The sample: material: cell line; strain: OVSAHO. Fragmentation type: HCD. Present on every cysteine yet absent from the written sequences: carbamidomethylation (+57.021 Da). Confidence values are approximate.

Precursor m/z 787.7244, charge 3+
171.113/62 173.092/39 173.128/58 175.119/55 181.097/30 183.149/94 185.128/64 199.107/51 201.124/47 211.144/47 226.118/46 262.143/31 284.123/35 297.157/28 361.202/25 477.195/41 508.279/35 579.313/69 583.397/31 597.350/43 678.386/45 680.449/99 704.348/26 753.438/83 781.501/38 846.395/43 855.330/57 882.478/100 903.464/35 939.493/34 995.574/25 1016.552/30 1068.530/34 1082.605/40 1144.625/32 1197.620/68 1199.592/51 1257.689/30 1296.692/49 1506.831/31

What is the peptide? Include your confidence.
PTYDFACPIVDSIEGVTHALR, very strong

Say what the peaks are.
ion	m/z
y1	175.119
y5	597.350
y7	753.438
y8	882.478
y9	995.574
y10	1082.605
y11	1197.620
y12	1296.692
y14	1506.831
b2	199.107
b4	477.195
b7	855.330
b2-H2O	181.097
a2	171.113

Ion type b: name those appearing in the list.
b2, b4 and b7.

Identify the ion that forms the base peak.
m/z 882.478: y8, the last 8 residues (EGVTHALR), charge 1+.

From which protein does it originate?
Bifunctional glutamate/proline--tRNA ligase (EPRS1, P07814), residues 375 to 395.

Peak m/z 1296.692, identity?
That's y12 at m/z 1296.692, in other words the last 12 residues (VDSIEGVTHALR), charge 1+.